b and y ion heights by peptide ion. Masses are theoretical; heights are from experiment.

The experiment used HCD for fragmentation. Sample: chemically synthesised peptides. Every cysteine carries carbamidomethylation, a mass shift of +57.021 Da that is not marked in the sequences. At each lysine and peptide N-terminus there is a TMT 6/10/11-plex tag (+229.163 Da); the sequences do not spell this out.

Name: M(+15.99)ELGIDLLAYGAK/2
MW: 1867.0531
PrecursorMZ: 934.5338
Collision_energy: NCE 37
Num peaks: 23
376.276 80 y1
377.206 16 b1
447.313 35 y2
504.334 100 y3
506.248 23 b2
619.332 13 b3
667.398 88 y4
676.354 13 b4
738.435 84 y5
789.438 7 b5
851.519 37 y6
904.465 24 b6
964.603 54 y7
1017.549 11 b7
1079.630 31 y8
1130.633 8 b8
1192.714 7 y9
1201.670 6 b9
1249.735 26 y10
1362.819 13 y11
1364.733 2 b10
1421.755 1 b11
1491.862 9 y12

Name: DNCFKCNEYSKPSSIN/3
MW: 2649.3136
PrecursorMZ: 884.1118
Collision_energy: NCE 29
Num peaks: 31
133.061 14 y1
246.145 6 y2
333.177 3 y3
345.197 81 b1
420.209 4 y4
459.240 19 b2
517.262 64 y5
562.302 41 b5^2
562.811 20 y8^2
619.271 25 b3
642.318 23 b6^2
699.339 45 b7^2
763.860 100 b8^2
764.369 55 y11^2
766.339 16 b4
845.392 46 b9^2
874.520 19 y6
888.908 26 b10^2
942.998 7 y12^2
961.552 28 y7
1016.532 6 y13^2
1067.537 46 b11^2
1096.548 6 y14^2
1123.597 9 b5
1124.615 28 y8
1153.569 22 y15^2
1203.095 13 b14^2
1253.657 7 y9
1367.700 7 y10
1527.731 7 y11
1776.809 4 b10

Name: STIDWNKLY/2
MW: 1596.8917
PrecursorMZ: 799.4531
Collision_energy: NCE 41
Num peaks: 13
317.202 24 b1
418.250 32 b2
531.334 14 b3
646.361 100 b4
652.423 15 y3
708.916 3 b8^2
766.466 12 y4
832.440 13 b5
946.483 19 b6
952.545 20 y5
1067.572 7 y6
1180.656 3 y7
1281.704 2 y8

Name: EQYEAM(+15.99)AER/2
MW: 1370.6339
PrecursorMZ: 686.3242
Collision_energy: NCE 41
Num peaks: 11
175.119 100 y1
304.162 12 y2
359.213 49 b1
375.199 23 y3
487.271 54 b2
593.271 3 y5
650.335 42 b3
779.377 75 b4
850.414 64 b5
997.450 3 b6
1068.487 2 b7

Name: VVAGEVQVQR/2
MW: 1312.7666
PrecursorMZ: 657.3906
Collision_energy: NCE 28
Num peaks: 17
175.119 40 y1
303.178 7 y2
329.239 100 b1
402.246 4 y3
428.307 52 b2
499.344 30 b3
530.305 5 y4
556.366 7 b4
629.373 42 y5
685.408 58 b5
784.477 22 b6
815.437 29 y7
886.474 50 y8
912.535 27 b7
985.543 90 y9
1011.604 20 b8
1139.662 20 b9

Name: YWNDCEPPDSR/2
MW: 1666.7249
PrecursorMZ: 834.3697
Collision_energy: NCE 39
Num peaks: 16
175.119 10 y1
262.151 100 y2
377.178 3 y3
393.234 23 b1
474.231 2 y4
571.283 41 y5
579.313 7 b2
693.356 6 b3
808.383 21 b4
860.357 13 y7
968.413 7 b5
1089.427 3 y9
1097.456 13 b6
1275.506 5 y10
1406.588 3 b9
1493.620 2 b10

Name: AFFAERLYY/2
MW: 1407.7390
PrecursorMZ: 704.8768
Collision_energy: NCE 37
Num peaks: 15
182.081 14 y1
301.207 74 b1
345.145 26 y2
448.276 64 b2
476.266 85 b6^2
532.808 16 b7^2
595.344 90 b3
614.330 58 y4
666.381 100 b4
743.372 9 y5
795.424 70 b5
814.409 20 y6
951.525 2 b6
961.478 28 y7
1108.546 42 y8